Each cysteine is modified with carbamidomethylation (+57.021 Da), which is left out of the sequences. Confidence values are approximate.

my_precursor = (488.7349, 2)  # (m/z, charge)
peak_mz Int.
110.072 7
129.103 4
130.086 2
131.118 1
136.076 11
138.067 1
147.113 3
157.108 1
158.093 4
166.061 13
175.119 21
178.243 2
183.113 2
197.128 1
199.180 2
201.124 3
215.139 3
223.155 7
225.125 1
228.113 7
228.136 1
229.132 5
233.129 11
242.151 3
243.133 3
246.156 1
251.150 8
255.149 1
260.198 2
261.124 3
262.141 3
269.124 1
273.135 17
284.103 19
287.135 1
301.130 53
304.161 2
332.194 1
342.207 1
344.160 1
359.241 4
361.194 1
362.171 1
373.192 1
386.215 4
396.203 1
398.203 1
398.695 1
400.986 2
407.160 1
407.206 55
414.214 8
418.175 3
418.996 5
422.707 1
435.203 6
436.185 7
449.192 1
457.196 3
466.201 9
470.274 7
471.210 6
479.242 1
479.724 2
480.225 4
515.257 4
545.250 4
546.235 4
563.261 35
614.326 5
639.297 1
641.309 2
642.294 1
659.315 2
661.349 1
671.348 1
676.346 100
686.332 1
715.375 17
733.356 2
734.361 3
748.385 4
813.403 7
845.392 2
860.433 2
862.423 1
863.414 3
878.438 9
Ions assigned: {"y1 +R": 175.119, "y2 +E": 304.161, "y3 +M": 435.203, "y4 +Q": 563.261, "y5 +L": 676.346, "y6 +H": 813.403, "y6 2+": 407.206, "b2 +YH": 301.130, "b3 +L": 414.214, "y1-H2O": 157.108, "y1-NH3": 158.093, "y2-NH3": 287.135, "y3-NH3": 418.175, "y4-H2O": 545.250, "y4-NH3": 546.235, "y5-NH3": 659.315, "y6-H2O 2+": 398.203, "y6-NH3 2+": 398.695, "b3-H2O": 396.203, "a2": 273.135, "a3": 386.215, "p-NH3 2+": 480.225, "HL-CO internal": 223.155, "LQ internal": 242.151, "HL internal": 251.150, "LQM internal": 373.192, "Imm-H": 110.072, "Imm-Y": 136.076}
Proposed peptides:
1) YHLQMER | very likely
Elemental formula: C42H65N13O12S; Calculated mass: 975.4596 Da; Explained intensity: 64%; Observed mass: 975.455 Da
Likely interfering peptide: LDSSELNAK (2+, m/z 488.75): y1 147.113, y3 332.194, y6 661.349, y7 748.385, y8 863.414

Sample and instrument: Sample species: Moorella thermoacetica ATCC 39073. Sample conditions: strain: ATCC 39073. Peptides were generated by digestion with trypsin. These are HCD spectra acquired on Orbitrap Fusion Lumos.